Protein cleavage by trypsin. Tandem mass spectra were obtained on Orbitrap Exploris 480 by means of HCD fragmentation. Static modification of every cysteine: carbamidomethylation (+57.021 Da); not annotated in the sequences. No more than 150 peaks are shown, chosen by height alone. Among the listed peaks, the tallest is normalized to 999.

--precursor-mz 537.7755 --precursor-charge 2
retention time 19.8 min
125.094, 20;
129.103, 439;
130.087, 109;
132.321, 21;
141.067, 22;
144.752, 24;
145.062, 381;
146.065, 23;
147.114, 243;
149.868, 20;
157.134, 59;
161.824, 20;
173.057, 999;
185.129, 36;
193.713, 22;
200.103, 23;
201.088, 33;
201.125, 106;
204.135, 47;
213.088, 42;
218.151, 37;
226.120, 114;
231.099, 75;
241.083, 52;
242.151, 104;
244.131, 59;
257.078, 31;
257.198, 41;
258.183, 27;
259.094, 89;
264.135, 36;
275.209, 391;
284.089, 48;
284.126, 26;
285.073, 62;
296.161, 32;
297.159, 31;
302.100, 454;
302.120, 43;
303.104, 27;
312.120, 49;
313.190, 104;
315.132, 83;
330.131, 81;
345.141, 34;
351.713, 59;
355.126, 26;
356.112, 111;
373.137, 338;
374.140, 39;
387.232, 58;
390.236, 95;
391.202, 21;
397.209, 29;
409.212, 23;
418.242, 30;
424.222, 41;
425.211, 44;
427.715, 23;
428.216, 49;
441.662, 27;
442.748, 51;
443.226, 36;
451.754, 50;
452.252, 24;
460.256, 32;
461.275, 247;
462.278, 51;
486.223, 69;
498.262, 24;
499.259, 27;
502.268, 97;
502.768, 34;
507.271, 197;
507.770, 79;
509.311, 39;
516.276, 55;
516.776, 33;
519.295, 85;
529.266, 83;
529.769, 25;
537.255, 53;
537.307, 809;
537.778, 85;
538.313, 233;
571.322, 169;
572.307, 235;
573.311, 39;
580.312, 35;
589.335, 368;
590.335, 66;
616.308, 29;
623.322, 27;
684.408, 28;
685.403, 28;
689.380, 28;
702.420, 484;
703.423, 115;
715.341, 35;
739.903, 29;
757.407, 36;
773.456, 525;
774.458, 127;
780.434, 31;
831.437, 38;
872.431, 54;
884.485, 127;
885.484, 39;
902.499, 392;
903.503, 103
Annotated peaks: 147.114 is y1 | 275.209 is y2 | 390.236 is y3 | 461.275 is y4 | 589.335 is y5 | 702.420 is y6 | 351.713 is y6^2+ | 773.456 is y7 | 387.232 is y7^2+ | 902.499 is y8 | 451.754 is y8^2+ | 173.057 is b1 | 302.100 is b2 | 373.137 is b3 | 486.223 is b4 | 129.103 is y1-H2O | 130.087 is y1-NH3 | 257.198 is y2-H2O | 258.183 is y2-NH3 | 571.322 is y5-H2O | 572.307 is y5-NH3 | 684.408 is y6-H2O | 884.485 is y8-H2O | 442.748 is y8-H2O^2+ | 284.089 is b2-H2O | 355.126 is b3-H2O | 145.062 is a1 | 345.141 is a3 | 529.266 is prec-NH3^2+ | 537.778 is prec^2+ | 157.134 is AL-CO internal | 185.129 is AL internal | 200.103 is QA internal | 201.088 is EA internal | 242.151 is LQ internal | 244.131 is DK internal | 313.190 is ALQ internal | 315.132 is QAD internal | 428.216 is LQAD internal | 443.226 is QADK internal | 146.065 is a1 iso1 | 303.104 is b2 iso1 | 374.140 is b3 iso1 | 452.252 is y8^2+ iso1 | 462.278 is y4 iso1 | 529.769 is prec-NH3^2+ iso1 | 573.311 is y5-NH3 iso1 | 590.335 is y5 iso1 | 703.423 is y6 iso1 | 774.458 is y7 iso1 | 885.484 is y8-H2O iso1 | 903.503 is y8 iso1
Proposed peptide: (+43.01)-EEALQADKK
Probability: 90%
Lower-ranked matches: none in contention
Molecular formula: C44H75N13O18
Mass error: +1.1 ppm
Backbone bonds with an ion: 8 of 8
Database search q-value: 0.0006
Neutral mass: 1073.536 Da
Order not shown by the fragments: none